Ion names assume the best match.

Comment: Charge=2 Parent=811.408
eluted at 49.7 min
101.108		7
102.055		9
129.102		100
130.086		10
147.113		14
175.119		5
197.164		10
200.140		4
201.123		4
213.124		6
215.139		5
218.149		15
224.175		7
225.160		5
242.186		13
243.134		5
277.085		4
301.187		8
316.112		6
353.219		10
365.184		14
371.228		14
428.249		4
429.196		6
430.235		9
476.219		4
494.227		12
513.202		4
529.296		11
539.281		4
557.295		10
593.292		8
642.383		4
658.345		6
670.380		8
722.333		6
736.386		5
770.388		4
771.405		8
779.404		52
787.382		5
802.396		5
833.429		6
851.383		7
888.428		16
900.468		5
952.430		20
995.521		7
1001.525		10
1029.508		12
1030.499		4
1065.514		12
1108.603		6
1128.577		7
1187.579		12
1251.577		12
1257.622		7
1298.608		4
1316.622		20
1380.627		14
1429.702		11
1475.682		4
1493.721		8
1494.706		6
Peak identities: 129.102: y1-H2O | 779.404: prec-CH4SO++ | 1316.622: y12-CH4SO | 952.430: y8 | 888.428: y8-CH4SO | 218.149: y2 | 365.184: y3 | 147.113: y1 | 1380.627: y12 | 371.228: b3 | 242.186: b2 | 494.227: y4 | 1251.577: y11 | 1187.579: y11-CH4SO | 1065.514: y9 | 1029.508: b9 | 1429.702: y13-CH4SO | 529.296: a5 | 353.219: b3-H2O | 130.086: y1-NH3 | 557.295: b5 | 102.055: immonium E | 593.292: y5 | 670.380: b6 | 301.187: y3-CH4SO | 1493.721: y13 | 1128.577: b10 | 851.383: y7 | 101.108: a1 | 1257.622: b11 | 224.175: b2-H2O | 316.112: int EGE | 722.333: y6 | 429.196: int LEGE | 900.468: b8 | 802.396: prec-H2O++ | 225.160: b2-NH3 | 787.382: y7-CH4SO | 215.139: int LT | 243.134: int LE | 476.219: y4-H2O | 200.140: y2-H2O | 428.249: b4 | 201.123: y2-NH3 | 277.085: int EM(ox) | 1475.682: b13 | 539.281: b5-H2O | 642.383: a6
Putative IDs:
* KLEGELTEEVEM(ox)AK | firm, 99%
Bond coverage: 13 of 13
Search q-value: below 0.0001
Protein match: Structural maintenance of chromosomes protein 1A (SMC1A, Q14683)
Observed mass: 1620.801 Da

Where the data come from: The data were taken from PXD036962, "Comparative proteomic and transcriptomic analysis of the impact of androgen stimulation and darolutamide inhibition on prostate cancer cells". The material is from Homo sapiens. Recorded for this sample: strain: VCaP; material: prostate cancer cell line. The enzyme used for digestion was trypsin. The peptide ions were fragmented by HCD; the mass spectrometer was Q Exactive Plus.